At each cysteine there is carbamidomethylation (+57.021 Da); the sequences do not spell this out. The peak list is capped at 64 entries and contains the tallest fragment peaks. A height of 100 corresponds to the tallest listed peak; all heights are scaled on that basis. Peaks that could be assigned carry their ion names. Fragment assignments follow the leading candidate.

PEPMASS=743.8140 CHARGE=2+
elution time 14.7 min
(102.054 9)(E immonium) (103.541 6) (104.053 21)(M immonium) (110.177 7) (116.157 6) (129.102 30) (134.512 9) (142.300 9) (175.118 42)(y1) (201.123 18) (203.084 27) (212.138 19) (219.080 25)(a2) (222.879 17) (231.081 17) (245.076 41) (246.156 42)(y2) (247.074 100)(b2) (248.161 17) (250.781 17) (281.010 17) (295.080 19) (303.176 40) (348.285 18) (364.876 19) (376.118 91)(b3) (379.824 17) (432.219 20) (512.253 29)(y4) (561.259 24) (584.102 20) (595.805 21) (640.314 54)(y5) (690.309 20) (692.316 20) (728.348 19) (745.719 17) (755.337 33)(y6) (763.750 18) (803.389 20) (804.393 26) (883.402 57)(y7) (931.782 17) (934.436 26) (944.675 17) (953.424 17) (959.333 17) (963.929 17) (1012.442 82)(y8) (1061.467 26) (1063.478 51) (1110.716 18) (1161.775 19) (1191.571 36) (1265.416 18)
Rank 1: MDEVEQDQHEAR
Certainty: 99%
Alternatives: -
Mods: none; Molecular formula: C58H91N19O25S; Theoretical neutral mass: 1485.6154 Da; Precursor mass error: -1.3 ppm; Backbone bonds with an ion: 9 of 11

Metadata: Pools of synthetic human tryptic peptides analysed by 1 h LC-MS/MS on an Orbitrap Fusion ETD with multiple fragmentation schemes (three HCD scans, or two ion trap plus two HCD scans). The sample: run type: standard. Fragmented by HCD. The peptides are synthetic standards.